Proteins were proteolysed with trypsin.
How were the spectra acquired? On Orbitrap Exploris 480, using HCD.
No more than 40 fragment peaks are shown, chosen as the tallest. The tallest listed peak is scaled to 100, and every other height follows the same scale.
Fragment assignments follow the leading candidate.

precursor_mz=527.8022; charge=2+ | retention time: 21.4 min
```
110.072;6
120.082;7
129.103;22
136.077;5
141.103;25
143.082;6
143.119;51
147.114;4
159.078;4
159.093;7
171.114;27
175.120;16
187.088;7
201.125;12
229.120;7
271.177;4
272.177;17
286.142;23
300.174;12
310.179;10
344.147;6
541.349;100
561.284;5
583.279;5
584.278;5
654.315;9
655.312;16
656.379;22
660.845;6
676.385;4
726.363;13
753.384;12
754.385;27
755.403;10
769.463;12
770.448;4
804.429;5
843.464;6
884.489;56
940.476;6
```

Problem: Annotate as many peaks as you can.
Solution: {"a2": 143.119, "b2": 171.114, "y1": 175.120, "internal DL-CO": 201.125, "internal DL": 229.120, "y5^2+": 271.177, "b3": 286.142, "internal DLD": 344.147, "y5": 541.349, "y6": 656.379, "y7": 769.463, "y8": 884.489}

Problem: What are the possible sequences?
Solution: {"AVDLDPVAVR": 0.99}

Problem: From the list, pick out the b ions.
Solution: b2 and b3.

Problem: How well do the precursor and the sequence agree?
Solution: Theory gives m/z 527.7982; the error is then +7.6 ppm.

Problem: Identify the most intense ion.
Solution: What appears at m/z 541.349 is y5, namely the last 5 residues (PVAVR), charge 1+.

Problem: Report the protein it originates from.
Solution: Ribosomal protein L11 methyltransferase (prmA, A0ABM9RBD7), residues 199 to 208 (not unique: other genes encoding it, 1).